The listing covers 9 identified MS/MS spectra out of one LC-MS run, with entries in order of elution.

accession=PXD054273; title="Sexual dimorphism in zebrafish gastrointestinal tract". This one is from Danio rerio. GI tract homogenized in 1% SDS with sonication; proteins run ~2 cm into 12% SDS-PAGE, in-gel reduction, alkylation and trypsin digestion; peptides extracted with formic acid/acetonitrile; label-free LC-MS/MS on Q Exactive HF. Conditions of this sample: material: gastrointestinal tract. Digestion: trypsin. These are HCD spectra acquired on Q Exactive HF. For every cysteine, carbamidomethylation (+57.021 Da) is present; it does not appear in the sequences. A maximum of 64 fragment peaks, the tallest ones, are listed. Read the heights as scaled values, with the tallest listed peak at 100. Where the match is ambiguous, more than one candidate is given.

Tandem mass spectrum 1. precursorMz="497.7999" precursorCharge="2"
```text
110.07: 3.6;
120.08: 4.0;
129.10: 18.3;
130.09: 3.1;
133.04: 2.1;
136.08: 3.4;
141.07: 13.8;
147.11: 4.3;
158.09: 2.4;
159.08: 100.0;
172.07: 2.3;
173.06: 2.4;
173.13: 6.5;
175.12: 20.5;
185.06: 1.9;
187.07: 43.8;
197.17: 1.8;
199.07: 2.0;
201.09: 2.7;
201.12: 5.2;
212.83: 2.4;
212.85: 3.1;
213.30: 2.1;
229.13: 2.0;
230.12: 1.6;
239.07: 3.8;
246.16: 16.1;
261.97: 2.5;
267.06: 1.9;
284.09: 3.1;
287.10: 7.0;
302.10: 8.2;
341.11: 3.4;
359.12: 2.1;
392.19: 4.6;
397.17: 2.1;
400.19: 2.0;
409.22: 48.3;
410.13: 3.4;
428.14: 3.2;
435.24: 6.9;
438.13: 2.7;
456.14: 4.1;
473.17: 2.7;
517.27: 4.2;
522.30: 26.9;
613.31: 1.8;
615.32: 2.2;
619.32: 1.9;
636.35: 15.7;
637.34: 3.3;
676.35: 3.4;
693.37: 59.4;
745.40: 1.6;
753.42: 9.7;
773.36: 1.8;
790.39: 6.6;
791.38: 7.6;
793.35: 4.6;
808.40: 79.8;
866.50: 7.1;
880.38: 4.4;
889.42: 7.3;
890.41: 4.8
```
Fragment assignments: {"y1 +K": 147.11, "y7": 753.42, "y8 +L": 866.50, "y1-H2O": 129.10, "y1-NH3": 130.09, "Y immonium": 136.08}
Best match: KLGYVTSVK
Posterior probability: 90%
Cleavages seen: 3 of 8
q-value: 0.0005
Order not fixed by the main ion series: G3-V8
Further peaks fit a co-eluting peptide: DADGNIYAR (2+, m/z 497.73): y1 175.12, b2 187.07, y2 246.16, b3 302.10, b4 359.12, y3 409.22, b5 473.17, y4 522.30, y5 636.35, y6 693.37, y7 808.40

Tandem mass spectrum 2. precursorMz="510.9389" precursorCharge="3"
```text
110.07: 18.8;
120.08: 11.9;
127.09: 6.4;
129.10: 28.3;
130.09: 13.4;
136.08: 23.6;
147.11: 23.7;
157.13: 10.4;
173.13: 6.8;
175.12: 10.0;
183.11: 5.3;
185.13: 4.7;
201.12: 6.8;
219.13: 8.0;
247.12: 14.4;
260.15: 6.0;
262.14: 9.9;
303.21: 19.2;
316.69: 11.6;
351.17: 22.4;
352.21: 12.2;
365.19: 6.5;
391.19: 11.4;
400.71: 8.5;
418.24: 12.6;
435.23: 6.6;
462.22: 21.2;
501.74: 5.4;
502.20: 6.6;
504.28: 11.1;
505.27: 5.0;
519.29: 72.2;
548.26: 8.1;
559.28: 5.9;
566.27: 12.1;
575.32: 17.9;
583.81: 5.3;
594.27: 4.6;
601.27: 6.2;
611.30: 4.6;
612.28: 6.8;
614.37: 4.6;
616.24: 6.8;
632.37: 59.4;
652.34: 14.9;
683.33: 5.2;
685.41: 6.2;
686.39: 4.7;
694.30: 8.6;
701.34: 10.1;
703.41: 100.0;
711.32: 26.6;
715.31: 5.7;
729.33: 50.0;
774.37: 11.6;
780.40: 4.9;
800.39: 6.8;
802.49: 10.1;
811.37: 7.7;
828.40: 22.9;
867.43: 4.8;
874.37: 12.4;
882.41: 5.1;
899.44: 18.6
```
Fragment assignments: {"y1 +K": 147.11, "y2 +R": 303.21, "y3 +D": 418.24, "y4 +T": 519.29, "y4++": 260.15, "y5 +L": 632.37, "y5++": 316.69, "y6 +A": 703.41, "y6++": 352.21, "y11++": 583.81, "y12++ +H": 652.34, "y12+++": 435.23, "b3 +LNH": 365.19, "b6 +GGS": 566.27, "b7 +Y": 729.33, "b8 +V": 828.40, "b9 +A": 899.44, "y1-H2O": 129.10, "y1-NH3": 130.09, "y6-H2O": 685.41, "b6-H2O": 548.26, "b7-H2O": 711.32, "b8-NH3": 811.37, "b9-NH3": 882.41, "a7": 701.34, "int(AL-CO)": 157.13, "int(AL)": 185.13, "H immonium": 110.07, "Y immonium": 136.08}
Best match: LNHGGSYVALTDRK
Posterior probability: 99%
Cleavages seen: 10 of 13
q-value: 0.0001
Order not fixed by the main ion series: L1-N2, G4-S6

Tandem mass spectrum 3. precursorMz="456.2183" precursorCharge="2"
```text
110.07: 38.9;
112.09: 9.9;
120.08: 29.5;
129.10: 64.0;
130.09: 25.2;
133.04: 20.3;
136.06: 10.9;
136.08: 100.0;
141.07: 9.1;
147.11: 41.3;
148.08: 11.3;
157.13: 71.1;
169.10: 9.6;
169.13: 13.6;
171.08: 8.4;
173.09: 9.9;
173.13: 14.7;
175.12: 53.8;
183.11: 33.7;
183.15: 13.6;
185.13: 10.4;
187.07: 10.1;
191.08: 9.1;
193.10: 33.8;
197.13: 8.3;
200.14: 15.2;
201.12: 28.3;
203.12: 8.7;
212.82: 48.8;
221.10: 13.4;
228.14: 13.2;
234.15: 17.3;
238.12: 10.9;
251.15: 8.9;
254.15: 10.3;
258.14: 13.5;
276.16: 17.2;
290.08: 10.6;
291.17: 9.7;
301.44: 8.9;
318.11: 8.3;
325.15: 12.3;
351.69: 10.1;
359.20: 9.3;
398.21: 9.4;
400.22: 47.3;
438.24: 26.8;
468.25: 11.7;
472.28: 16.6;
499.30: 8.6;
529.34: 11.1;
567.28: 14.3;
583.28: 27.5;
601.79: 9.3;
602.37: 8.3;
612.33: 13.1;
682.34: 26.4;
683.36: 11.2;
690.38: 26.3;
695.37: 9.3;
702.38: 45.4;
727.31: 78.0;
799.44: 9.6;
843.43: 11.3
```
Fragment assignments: {"y1 +K": 147.11, "y2 +S": 234.15, "y3 +G": 291.17, "y4 +F": 438.24, "y5 +E": 567.28, "y6 +C": 727.31, "b2 +AL": 185.13, "y1-H2O": 129.10, "y1-NH3": 130.09, "a2": 157.13, "F immonium": 120.08, "C(cam) immonium": 133.04}
Best match: ALCEFGSK
Posterior probability: 99%
Cleavages seen: 6 of 7
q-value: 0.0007
Order not fixed by the main ion series: A1-L2

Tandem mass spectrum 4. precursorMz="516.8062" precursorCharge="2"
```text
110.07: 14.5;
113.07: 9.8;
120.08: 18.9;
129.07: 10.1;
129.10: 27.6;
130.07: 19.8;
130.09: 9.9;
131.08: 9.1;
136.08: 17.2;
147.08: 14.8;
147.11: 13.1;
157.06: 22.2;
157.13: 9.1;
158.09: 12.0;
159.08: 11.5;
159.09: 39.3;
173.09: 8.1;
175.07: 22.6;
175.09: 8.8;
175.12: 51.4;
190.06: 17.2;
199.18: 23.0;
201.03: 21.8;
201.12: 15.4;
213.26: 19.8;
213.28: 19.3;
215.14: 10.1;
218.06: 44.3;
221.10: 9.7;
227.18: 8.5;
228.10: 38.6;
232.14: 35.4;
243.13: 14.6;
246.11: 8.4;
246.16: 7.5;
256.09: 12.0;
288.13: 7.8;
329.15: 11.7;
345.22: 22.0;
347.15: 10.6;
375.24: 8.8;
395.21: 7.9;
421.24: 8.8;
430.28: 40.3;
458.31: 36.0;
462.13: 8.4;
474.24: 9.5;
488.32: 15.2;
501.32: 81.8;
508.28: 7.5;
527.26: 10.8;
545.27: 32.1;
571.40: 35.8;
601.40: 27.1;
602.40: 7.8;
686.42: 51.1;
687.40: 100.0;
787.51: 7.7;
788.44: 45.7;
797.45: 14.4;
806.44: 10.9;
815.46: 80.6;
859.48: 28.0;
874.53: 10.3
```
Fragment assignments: {"y1 +R": 175.12, "y3 +SI": 375.24, "y4 +I": 488.32, "y5 +L": 601.40, "y7 +SV": 787.51, "y8 +S": 874.53, "b2 +AS": 159.08, "b3 +S": 246.11, "y1-NH3": 158.09, "b3-H2O": 228.10, "a2": 131.08}
Best match: ASSSVLISIR
Posterior probability: 90%
Cleavages seen: 6 of 9
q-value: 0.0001
Order not fixed by the main ion series: A1-S2, S4-V5, S8-I9

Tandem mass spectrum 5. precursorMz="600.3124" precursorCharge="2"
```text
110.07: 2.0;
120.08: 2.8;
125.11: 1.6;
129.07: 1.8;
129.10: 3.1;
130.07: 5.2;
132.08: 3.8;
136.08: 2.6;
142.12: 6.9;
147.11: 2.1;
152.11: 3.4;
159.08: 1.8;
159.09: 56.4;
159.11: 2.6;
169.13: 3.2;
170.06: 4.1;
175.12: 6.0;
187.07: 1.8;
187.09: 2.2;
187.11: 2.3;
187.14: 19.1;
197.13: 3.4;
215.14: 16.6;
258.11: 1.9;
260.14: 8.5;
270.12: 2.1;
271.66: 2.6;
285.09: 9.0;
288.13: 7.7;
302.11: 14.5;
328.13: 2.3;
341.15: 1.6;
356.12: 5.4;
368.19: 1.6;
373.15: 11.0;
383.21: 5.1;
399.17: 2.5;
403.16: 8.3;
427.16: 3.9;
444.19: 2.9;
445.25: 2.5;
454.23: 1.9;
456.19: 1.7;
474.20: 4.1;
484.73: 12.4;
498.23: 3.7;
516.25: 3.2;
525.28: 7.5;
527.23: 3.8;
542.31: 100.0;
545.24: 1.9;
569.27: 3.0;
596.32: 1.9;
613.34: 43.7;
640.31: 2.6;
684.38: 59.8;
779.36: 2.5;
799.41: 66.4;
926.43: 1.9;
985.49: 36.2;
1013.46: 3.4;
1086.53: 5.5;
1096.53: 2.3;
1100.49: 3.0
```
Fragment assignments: {"y1 +R": 175.12, "y4 +GNV": 445.25, "y5 +P": 542.31, "y5++": 271.66, "y6 +A": 613.34, "y7 +A": 684.38, "y8 +D": 799.41, "y9 +W": 985.49, "y10 +T": 1086.53, "b2 +LT": 215.14, "b4 +WD": 516.25, "y5-NH3": 525.28, "y6-NH3": 596.32, "y9-NH3++": 484.73, "b2-H2O": 197.13, "b3-H2O": 383.21, "b4-H2O": 498.23, "b5-H2O": 569.27, "b6-H2O": 640.31, "a2": 187.14, "int(DA)": 187.07, "int(DAA)": 258.11, "int(TW-CO)": 260.14, "int(TW-H2O)": 270.12, "int(TW)": 288.13, "int(WD)": 302.11, "int(PGNV)": 368.19, "int(WDA)": 373.15, "int(TWD)": 403.16, "int(WDAA)": 444.19, "int(TWDA)": 474.20, "W immonium": 159.09}
Best match: LTWDAAPGNVR
Posterior probability: 99%
Cleavages seen: 8 of 10
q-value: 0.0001
Order not fixed by the main ion series: G8-V10

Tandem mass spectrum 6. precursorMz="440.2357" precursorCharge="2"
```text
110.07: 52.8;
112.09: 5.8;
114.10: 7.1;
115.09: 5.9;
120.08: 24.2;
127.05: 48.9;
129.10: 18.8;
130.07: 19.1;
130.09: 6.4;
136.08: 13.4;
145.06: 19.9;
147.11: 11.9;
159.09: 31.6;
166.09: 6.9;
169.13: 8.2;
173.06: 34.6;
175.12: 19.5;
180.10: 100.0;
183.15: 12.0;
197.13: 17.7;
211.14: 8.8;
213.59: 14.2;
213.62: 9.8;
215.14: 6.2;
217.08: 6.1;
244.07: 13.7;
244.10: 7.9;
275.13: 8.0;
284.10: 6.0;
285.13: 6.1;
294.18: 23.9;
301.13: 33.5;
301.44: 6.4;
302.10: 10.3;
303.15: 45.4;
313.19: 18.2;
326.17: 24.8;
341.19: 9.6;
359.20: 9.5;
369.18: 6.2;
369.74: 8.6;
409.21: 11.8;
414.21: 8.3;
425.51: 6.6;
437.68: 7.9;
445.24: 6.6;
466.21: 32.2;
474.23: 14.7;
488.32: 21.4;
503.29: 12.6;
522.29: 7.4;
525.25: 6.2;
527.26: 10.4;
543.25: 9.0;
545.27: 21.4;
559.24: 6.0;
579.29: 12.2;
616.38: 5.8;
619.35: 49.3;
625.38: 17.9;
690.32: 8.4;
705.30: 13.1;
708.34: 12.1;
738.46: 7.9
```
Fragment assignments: {"y1 +K": 147.11, "y2 +F": 294.18, "y3 +D": 409.21, "y4 +L": 522.29, "y5 +P": 619.35, "y1-H2O": 129.10, "y1-NH3": 130.09, "b2-CH4SO": 197.13, "F immonium": 120.08}
Best match: LM[Oxidation]PLDFK
Posterior probability: 90%
Cleavages seen: 5 of 6
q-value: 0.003
Order not fixed by the main ion series: L1-M2

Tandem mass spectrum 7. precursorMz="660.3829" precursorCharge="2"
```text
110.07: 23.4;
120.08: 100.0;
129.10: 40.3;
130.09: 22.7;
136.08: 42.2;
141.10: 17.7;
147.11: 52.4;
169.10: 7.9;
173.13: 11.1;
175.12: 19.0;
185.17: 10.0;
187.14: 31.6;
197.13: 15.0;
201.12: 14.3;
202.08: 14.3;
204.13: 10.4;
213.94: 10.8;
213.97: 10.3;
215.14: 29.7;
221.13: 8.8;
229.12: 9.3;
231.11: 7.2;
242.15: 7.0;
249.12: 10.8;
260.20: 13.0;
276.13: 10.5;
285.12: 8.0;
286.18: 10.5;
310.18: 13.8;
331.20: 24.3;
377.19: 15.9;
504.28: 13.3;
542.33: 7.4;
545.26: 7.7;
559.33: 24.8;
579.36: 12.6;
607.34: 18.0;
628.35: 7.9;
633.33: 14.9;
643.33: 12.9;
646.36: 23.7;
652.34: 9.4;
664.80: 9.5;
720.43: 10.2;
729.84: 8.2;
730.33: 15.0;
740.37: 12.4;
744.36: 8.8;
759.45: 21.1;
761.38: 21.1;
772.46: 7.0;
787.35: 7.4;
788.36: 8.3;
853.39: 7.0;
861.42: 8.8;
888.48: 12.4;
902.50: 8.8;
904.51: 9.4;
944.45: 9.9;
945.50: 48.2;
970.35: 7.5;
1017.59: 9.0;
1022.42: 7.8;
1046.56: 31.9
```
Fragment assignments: {"y1 +K": 147.11, "y3 +PS": 331.20, "y8": 772.46, "b2 +TL": 215.14, "b3 +A": 286.18, "y1-H2O": 129.10, "y1-NH3": 130.09, "b2-H2O": 197.13, "a2": 187.14, "Y immonium": 136.08}
Best match: TLAYVLTGAVPSK
Posterior probability: 90%
Cleavages seen: 5 of 12
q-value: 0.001
Order not fixed by the main ion series: T1-L2, Y4-V5, L6-V10, P11-S12
Further peaks fit a co-eluting peptide: GAFTGEISPAMIK (2+, m/z 661.34): y2 260.20, b3 276.13, y5 559.33, y6 646.36, y7 759.45, y8 888.48, y10 1046.56

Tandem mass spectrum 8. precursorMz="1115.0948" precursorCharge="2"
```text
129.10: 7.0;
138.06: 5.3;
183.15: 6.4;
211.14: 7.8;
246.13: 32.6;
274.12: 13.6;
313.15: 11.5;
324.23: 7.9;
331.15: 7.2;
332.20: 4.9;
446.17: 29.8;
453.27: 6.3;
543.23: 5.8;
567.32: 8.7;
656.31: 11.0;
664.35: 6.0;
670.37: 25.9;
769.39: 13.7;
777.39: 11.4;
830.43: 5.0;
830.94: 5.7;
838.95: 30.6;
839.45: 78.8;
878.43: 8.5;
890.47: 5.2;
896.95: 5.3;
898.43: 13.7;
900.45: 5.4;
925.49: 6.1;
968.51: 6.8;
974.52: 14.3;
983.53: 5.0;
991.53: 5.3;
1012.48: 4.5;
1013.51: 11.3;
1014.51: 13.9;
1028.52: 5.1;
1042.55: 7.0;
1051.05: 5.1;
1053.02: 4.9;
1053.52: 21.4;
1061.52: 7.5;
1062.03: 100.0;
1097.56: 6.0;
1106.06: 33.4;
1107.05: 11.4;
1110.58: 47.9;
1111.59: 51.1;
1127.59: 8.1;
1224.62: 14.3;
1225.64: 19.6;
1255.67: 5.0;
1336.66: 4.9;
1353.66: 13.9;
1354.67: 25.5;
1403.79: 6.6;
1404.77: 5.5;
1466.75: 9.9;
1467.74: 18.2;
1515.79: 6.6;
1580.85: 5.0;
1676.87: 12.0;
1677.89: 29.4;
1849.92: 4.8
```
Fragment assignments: {"y8": 974.52, "y13": 1515.79, "y18++": 1051.05, "b9": 1028.52, "b10 +V": 1127.59, "b11 +K": 1255.67, "b17++": 968.51, "y1-H2O": 129.10, "y18-NH3++": 1042.55, "b10-NH3": 1110.58, "b10-NH3 iso1": 1111.59}
Best match: KELTELGEQVKPHFEGIFK
Posterior probability: 90%
Cleavages seen: 6 of 18
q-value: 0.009
Order not fixed by the main ion series: E2-L6, G7-Q9, P12-I17, F18-K19

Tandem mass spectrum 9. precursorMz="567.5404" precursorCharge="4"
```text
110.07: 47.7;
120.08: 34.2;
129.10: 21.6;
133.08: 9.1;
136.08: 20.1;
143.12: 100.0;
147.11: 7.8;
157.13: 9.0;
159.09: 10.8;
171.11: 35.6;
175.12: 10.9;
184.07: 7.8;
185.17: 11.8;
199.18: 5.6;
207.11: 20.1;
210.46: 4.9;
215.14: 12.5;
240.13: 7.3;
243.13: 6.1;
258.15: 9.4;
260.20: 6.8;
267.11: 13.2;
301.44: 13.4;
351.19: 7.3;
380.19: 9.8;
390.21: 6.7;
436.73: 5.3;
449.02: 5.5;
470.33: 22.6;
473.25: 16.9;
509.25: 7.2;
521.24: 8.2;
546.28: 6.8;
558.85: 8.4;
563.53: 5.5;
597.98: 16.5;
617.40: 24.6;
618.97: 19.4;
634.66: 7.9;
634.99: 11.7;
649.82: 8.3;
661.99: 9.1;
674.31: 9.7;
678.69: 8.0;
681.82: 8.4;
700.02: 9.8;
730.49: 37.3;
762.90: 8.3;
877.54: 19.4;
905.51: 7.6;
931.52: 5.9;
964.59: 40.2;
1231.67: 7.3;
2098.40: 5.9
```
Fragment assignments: {"y1 +R": 175.12, "y3 +QS": 390.21, "y5 +HM[Oxidation]": 674.31, "y8++ +GFY": 521.24, "y11++ +HAL": 681.82, "y15+++": 618.97, "y16+++ +E": 661.99, "b2 +AV": 171.11, "b8": 905.51, "y4-CH4SO": 473.25, "a2": 143.12, "int(IEH)": 380.19, "H immonium": 110.07, "F immonium": 120.08, "Y immonium": 136.08}
Best match: AVIEHELLHALGFYHM[Oxidation]QSR
Posterior probability: 90%
Cleavages seen: 8 of 18
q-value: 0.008
Order not fixed by the main ion series: A1-V2, H5-L8, H9-L11, G12-Y14, H15-M16, Q17-S18